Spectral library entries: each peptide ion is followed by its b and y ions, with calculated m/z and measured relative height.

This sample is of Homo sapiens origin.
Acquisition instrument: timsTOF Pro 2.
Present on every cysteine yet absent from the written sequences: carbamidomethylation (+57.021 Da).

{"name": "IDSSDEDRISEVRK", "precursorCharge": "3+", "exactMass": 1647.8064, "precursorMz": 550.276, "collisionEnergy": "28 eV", "ms2": [[229.118, 20, "b2"], [402.282, 14, "y3"], [501.788, 28, "y8^2+"], [518.209, 22, "b5"], [566.309, 16, "y9^2+"], [618.357, 13, "y5"], [623.823, 34, "y10^2+"], [667.339, 15, "y11^2+"], [710.855, 66, "y12^2+"], [731.441, 4, "y6"], [751.858, 12, "b13^2+"], [768.368, 100, "y13^2+"]]}

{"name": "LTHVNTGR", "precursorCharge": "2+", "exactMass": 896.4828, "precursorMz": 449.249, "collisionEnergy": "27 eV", "ms2": [[215.139, 2, "b2"], [232.140, 6, "y2"], [333.188, 5, "y3"], [352.198, 13, "b3"], [447.231, 57, "y4"], [451.266, 11, "b4"], [546.299, 100, "y5"], [565.309, 4, "b5"], [666.357, 2, "b6"], [683.358, 39, "y6"], [723.378, 3, "b7"], [784.406, 12, "y7"]]}

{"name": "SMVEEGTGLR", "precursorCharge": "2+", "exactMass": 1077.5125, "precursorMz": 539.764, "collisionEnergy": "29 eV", "ms2": [[219.080, 9, "b2"], [318.148, 5, "b3"], [345.224, 3, "y3"], [446.272, 9, "y4"], [447.191, 4, "b4"], [503.294, 30, "y5"], [576.233, 4, "b5"], [632.336, 50, "y6"], [633.255, 2, "b6"], [734.303, 3, "b7"], [761.379, 100, "y7"], [860.447, 57, "y8"], [991.488, 2, "y9"]]}

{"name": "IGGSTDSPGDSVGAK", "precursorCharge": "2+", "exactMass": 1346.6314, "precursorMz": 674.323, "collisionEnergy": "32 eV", "ms2": [[315.166, 15, "b4"], [374.240, 47, "y4"], [416.214, 31, "b5"], [461.272, 26, "y5"], [531.241, 54, "b6"], [576.299, 15, "y6"], [618.273, 55, "b7"], [633.320, 27, "y7"], [715.326, 44, "b8"], [730.373, 100, "y8"], [772.347, 49, "b9"], [817.405, 44, "y9"], [887.374, 6, "b10"], [932.432, 75, "y10"], [1033.480, 25, "y11"], [1120.512, 19, "y12"], [1177.533, 6, "y13"], [1234.555, 43, "y14"]]}

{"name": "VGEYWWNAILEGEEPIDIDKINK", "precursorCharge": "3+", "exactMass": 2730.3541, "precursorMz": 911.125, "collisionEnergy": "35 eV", "ms2": [[286.140, 82, "b3"], [449.203, 12, "b4"], [592.830, 79, "y10^2+"], [635.282, 32, "b5"], [750.383, 69, "y13^2+"], [806.925, 57, "y14^2+"], [821.362, 50, "b6"], [845.473, 74, "y7"], [863.467, 72, "y15^2+"], [956.007, 100, "y17^2+"], [958.557, 12, "y8"], [1006.442, 62, "b8"], [1049.047, 78, "y18^2+"], [1055.609, 56, "y9"], [1119.526, 28, "b9"], [1142.086, 67, "y19^2+"], [1223.618, 33, "y20^2+"], [1232.610, 12, "b10"], [1316.650, 49, "y22^2+"], [1361.652, 27, "b11"], [1370.716, 27, "y12"]]}

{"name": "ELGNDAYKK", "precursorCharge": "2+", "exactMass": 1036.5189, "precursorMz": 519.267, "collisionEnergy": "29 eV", "ms2": [[438.271, 27, "y3"], [509.308, 37, "y4"], [624.335, 35, "y5"], [738.378, 34, "y6"], [763.326, 47, "b7"], [795.400, 100, "y7"], [891.421, 14, "b8"], [908.484, 15, "y8"]]}

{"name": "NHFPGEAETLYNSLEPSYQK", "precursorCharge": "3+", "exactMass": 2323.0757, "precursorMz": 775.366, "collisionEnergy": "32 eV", "ms2": [[275.171, 43, "y2"], [341.651, 66, "b6^2+"], [399.178, 16, "b3"], [438.235, 30, "y3"], [441.691, 25, "b8^2+"], [476.243, 41, "y8^2+"], [492.215, 34, "b9^2+"], [525.267, 8, "y4"], [533.264, 51, "y9^2+"], [614.796, 69, "y10^2+"], [622.320, 36, "y5"], [630.288, 100, "b11^2+"], [682.294, 50, "b6"], [687.310, 38, "b12^2+"], [730.826, 53, "b13^2+"], [751.362, 28, "y6"], [786.383, 59, "y13^2+"], [787.368, 26, "b14^2+"], [851.889, 38, "b15^2+"], [864.446, 40, "y7"], [882.374, 16, "b8"], [951.478, 37, "y8"], [983.422, 31, "b9"], [1036.994, 52, "y18^2+"], [1065.521, 48, "y9"], [1096.506, 31, "b10"], [1228.584, 30, "y10"], [1259.569, 18, "b11"]]}

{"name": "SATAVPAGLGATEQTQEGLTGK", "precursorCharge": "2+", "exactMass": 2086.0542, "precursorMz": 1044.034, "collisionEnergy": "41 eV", "ms2": [[260.124, 54, "b3"], [305.182, 43, "y3"], [331.161, 34, "b4"], [430.230, 100, "b5"], [475.287, 75, "y5"], [598.320, 59, "b7"], [604.330, 44, "y6"], [655.341, 73, "b8"], [732.389, 71, "y7"], [768.425, 68, "b9"], [825.446, 59, "b10"], [896.484, 14, "b11"], [997.531, 59, "b12"], [1090.537, 56, "y10"], [1254.632, 47, "b14"], [1262.622, 33, "y12"], [1319.644, 28, "y13"], [1355.680, 14, "b15"], [1560.786, 13, "y16"], [1657.839, 16, "y17"]]}

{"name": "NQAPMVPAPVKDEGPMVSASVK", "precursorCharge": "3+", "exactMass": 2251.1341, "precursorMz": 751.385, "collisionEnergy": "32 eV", "ms2": [[243.109, 25, "b2"], [314.146, 51, "b3"], [409.726, 4, "y8^2+"], [491.282, 17, "y5"], [542.239, 11, "b5"], [624.824, 24, "b12^2+"], [641.308, 16, "b6"], [689.345, 21, "b13^2+"], [717.856, 37, "b14^2+"], [722.379, 35, "y14^2+"], [806.424, 64, "y16^2+"], [809.397, 22, "b8"], [818.444, 19, "y8"], [855.958, 40, "y17^2+"], [875.466, 10, "y9"], [970.005, 100, "y19^2+"], [1004.508, 9, "y10"], [1005.519, 38, "b10"], [1005.524, 66, "y20^2+"], [1119.535, 4, "y11"], [1248.641, 15, "b12"]]}

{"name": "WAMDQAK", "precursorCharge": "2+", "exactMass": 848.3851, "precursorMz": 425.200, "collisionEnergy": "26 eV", "ms2": [[218.150, 34, "y2"], [461.235, 24, "y4"], [592.276, 25, "y5"], [632.250, 31, "b5"], [663.313, 100, "y6"], [703.287, 24, "b6"]]}

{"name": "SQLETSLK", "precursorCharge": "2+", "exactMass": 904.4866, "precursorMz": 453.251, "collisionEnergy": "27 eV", "ms2": [[216.098, 6, "b2"], [260.197, 4, "y2"], [329.182, 4, "b3"], [347.229, 8, "y3"], [448.277, 15, "y4"], [458.225, 2, "b4"], [559.272, 3, "b5"], [577.319, 36, "y5"], [646.304, 3, "b6"], [690.403, 100, "y6"], [759.388, 5, "b7"], [818.462, 6, "y7"]]}

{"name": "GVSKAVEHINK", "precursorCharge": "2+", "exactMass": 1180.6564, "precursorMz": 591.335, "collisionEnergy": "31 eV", "ms2": [[261.156, 29, "y2"], [374.240, 59, "y3"], [443.261, 25, "b5"], [511.299, 28, "y4"], [640.341, 13, "y5"], [671.372, 34, "b7"], [739.410, 43, "y6"], [808.431, 27, "b8"], [810.447, 100, "y7"], [921.515, 33, "b9"], [938.542, 25, "y8"], [1025.574, 17, "y9"], [1035.558, 13, "b10"]]}